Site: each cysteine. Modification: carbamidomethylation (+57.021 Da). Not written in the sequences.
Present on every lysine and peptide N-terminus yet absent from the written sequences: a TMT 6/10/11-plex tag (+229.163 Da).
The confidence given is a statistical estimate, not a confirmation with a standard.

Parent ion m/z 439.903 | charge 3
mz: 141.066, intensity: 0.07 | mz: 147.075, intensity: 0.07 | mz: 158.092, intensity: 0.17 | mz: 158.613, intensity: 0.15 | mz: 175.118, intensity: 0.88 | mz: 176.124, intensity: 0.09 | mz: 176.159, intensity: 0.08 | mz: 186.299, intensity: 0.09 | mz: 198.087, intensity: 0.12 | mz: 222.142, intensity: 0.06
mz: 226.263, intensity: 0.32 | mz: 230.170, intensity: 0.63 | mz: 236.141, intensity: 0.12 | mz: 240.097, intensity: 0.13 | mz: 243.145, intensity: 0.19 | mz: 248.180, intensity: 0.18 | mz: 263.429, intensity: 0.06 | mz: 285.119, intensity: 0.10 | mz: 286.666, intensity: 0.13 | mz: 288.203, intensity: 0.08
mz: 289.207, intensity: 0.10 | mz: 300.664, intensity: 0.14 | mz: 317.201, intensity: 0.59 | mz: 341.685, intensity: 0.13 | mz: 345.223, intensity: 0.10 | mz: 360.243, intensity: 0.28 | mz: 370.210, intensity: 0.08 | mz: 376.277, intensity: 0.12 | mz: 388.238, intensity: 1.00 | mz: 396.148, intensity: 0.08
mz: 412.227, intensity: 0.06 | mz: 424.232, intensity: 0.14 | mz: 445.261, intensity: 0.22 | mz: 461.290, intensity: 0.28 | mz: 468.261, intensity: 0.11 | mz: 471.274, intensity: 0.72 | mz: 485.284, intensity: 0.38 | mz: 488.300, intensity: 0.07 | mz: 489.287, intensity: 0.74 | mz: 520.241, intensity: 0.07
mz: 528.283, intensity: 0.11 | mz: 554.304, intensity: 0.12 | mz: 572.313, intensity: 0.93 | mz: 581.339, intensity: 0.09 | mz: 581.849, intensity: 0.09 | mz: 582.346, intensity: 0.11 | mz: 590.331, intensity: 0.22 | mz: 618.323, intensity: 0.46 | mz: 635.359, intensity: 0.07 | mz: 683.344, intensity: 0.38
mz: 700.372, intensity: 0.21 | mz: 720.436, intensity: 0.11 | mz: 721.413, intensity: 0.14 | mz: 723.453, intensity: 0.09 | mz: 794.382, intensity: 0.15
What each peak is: 175.118 -> y1, 288.203 -> y2, 345.223 -> y3, 485.284 -> y5, 243.145 -> y5²⁺, 572.313 -> y6, 700.372 -> y7, 317.201 -> b1, 388.238 -> b2, 489.287 -> b3, 618.323 -> b4, 158.092 -> y1-NH3, 554.304 -> y6-H2O, 683.344 -> y7-NH3, 341.685 -> y7-H2O²⁺, 471.274 -> b3-H2O, 289.207 -> a1, 360.243 -> a2, 461.290 -> a3, 590.331 -> a4, 141.066 -> int. GT[-18.0106], 198.087 -> int. GT[-18.0106]G, 285.119 -> int. SGT[-18.0106]G, 230.170 -> whole tag, 176.124 -> y1 M+1
Call: SATEQSGT[-18.0106]GIR
Certainty: good
Chemical formula: C51[13C]4H93N16[15N]O20; Calculated mass: 1316.6887 Da; Share of listed intensity explained: 72%; Stretches of unproven order: G7-T8

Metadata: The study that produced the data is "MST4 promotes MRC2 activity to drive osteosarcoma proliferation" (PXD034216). Sampled organism(s): Homo sapiens. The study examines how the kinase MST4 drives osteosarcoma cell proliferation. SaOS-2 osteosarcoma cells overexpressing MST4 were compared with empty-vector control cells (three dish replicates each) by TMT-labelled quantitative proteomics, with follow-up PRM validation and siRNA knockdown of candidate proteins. Experimental condition: strain: SaOS-2; material: osteosarcoma cells; tmt mix: MST4 overexpression and empty vector control, three replicates each. The protease here was trypsin. Recorded with HCD fragmentation (instrument: Orbitrap Fusion).